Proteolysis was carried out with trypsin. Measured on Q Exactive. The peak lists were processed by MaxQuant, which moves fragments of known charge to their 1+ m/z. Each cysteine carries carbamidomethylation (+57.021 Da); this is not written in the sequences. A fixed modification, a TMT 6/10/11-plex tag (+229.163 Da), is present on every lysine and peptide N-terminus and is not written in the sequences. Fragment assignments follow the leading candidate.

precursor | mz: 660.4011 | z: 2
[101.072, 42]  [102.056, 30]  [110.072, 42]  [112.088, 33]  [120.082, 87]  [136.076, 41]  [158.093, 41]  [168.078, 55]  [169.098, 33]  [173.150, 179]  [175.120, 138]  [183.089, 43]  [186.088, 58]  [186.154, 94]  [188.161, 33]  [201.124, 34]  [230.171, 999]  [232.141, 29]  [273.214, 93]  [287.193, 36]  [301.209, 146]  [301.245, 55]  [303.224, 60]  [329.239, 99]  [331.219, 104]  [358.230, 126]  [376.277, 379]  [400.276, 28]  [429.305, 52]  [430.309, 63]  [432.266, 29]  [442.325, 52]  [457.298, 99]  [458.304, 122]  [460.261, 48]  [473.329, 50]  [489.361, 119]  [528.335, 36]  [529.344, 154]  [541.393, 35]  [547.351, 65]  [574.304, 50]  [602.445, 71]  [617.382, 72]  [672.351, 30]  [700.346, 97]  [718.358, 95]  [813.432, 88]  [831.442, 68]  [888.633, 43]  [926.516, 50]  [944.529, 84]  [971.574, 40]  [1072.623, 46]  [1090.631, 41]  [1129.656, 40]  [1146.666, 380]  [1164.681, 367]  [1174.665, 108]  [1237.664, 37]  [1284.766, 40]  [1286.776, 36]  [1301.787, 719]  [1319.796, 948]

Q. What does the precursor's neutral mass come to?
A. (m/z − 1.00728) × 2 = 1318.788 Da.

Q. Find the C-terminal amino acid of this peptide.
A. Lysine, i.e. K.

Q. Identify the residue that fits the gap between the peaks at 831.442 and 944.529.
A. The residue matching the gap of 113.087 is leucine or isoleucine (L/I), residue mass 113.084.

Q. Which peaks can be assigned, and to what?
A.
376.277: y1
489.361: y2
602.445: y3
331.219: b1
460.261: b2
574.304: b3
718.358: b5
831.442: b6
944.529: b7
971.574: y7-H2O
700.346: b5-H2O
813.432: b6-H2O
926.516: b7-H2O
303.224: a1
432.266: a2
1319.796: parent
102.056: imm(E)
230.171: tag ion

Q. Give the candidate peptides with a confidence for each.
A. TENSGLLK
ID confidence: 99%

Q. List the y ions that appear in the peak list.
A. y1, y2 and y3.